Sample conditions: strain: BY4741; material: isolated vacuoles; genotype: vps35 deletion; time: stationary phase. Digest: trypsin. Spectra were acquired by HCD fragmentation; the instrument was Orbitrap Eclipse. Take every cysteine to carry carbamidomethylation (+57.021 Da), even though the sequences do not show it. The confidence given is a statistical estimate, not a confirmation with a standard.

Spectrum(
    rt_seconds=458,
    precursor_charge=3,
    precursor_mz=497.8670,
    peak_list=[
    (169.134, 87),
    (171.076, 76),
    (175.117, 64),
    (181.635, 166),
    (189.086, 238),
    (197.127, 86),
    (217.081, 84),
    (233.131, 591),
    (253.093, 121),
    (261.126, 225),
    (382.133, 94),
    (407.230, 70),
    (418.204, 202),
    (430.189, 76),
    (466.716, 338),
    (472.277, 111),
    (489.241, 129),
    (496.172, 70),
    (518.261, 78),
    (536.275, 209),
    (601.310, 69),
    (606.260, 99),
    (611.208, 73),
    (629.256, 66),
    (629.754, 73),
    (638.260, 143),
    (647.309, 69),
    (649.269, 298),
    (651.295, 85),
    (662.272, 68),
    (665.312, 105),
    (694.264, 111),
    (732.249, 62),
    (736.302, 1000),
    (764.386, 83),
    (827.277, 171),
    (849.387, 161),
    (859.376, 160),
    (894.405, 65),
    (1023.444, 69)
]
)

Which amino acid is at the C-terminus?
K (lysine).

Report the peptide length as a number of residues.
12 residues in total.

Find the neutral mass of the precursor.
1490.579 Da; that is (m/z − 1.00728) times 3.

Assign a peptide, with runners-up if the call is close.
SEDHENDEEM(ox)IK (near certain)

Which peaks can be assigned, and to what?
189.086: a2, 217.081: b2, 382.133: internal EDH, 407.230: y3, 472.277: y4-CH4SO, 518.261: y4-H2O, 536.275: y4, 606.260: y10-CH4SO++, 629.256: y10-H2O++, 629.754: y10-NH3++, 638.260: y10++, 647.309: y5-H2O, 665.312: y5, 694.264: y11-NH3++, 827.277: b7, 1023.444: y8

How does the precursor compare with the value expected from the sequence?
The error is -2.6 ppm, given a calculated m/z of 497.8683.

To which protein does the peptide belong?
Intermembrane lipid transfer protein VPS13 (VPS13, Q07878), residues 93 to 104.

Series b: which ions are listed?
b2 and b7.

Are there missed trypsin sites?
No, none.